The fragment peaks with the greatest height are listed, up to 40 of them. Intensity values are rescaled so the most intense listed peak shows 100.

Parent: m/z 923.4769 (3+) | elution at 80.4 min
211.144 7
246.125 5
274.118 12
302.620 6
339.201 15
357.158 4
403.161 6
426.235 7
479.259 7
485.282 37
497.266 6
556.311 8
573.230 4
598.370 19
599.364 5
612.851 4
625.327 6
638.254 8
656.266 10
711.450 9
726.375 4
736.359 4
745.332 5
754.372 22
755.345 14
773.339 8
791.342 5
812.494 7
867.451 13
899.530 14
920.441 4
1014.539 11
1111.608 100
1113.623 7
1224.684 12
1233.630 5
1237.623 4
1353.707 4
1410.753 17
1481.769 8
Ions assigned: 485.282 (y5), 598.370 (y6 +L), 711.450 (y7 +L), 812.494 (y8 +T), 899.530 (y9 +S), 1014.539 (y10 +D), 1111.608 (y11 +P), 556.311 (y11^2), 1224.684 (y12 +L), 612.851 (y12^2), 1410.753 (y14 +GE), 1481.769 (y15 +A), 274.118 (b2 +SW), 403.161 (b3 +E), 791.342 (b7), 573.230 (b5-H2O), 773.339 (b7-H2O), 246.125 (a2), 211.144 (int. PI), 339.201 (int. PIQ), 426.235 (int. PIQS)
Potential peptides:
1. SWESTTVPIQSAAGELPDSTLLPAAAR, probability 99%
Chemical formula: C121H194N32O42; Calculated mass: 2767.4028 Da; Bonds covered: 13 of 26; From protein: Sphingolipid long chain base-responsive protein LSP1 (ASPBRDRAFT_25232, A0A1L9V0Y8); Species: Aspergillus brasiliensis; Neutral mass: 2767.409 Da

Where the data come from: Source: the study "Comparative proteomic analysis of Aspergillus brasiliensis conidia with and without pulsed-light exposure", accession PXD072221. Species sampled: Aspergillus brasiliensis CBS 101740. Conditions of this sample: strain: CBS 101740; material: conidia; treatment: pulsed light; dose: 1.24 J/cm2. Proteins were digested with trypsin. Instrument | Q Exactive HF.